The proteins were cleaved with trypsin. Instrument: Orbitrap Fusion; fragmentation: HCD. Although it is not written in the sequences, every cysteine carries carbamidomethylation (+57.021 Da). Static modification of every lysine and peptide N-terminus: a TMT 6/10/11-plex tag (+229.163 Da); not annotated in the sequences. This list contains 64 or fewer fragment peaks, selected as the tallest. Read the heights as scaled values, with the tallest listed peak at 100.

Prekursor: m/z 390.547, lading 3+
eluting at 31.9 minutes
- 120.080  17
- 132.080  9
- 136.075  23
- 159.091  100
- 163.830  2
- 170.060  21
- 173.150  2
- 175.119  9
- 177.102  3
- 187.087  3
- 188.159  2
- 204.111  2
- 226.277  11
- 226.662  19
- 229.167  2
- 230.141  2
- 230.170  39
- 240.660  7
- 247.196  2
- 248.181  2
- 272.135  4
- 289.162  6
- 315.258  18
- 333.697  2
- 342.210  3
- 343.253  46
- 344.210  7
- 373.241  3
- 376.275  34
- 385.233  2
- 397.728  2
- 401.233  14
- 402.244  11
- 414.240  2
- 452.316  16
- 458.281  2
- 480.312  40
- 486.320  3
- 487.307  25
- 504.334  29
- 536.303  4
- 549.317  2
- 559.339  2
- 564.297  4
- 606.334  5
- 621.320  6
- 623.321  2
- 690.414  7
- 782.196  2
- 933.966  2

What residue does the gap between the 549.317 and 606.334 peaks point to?
Peak-to-peak difference 57.017; matches glycine (G), residue mass 57.021.

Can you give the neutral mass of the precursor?
A neutral mass of 1168.619 Da follows from (m/z − 1.00728) × 3.

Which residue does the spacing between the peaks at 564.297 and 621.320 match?
That is a gap of 57.023, so it matches glycine (G) (residue mass 57.021).

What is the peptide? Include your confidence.
NGYGFINR - confident

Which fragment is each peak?
120.080 = imm. F, 136.075 = imm. Y, 175.119 = y1, 230.170 = intact tag, 272.135 = y2-NH3, 289.162 = y2, 344.210 = b1, 373.241 = a2, 401.233 = b2, 402.244 = y3, 536.303 = a3, 549.317 = y4, 564.297 = b3, 606.334 = y5, 621.320 = b4

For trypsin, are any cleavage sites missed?
No missed cleavages.

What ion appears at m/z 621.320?
The m/z 621.320 peak is b4, meaning the first 4 residues (NGYG), charge 1+.

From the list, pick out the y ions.
y1, y2, y3, y4 and y5.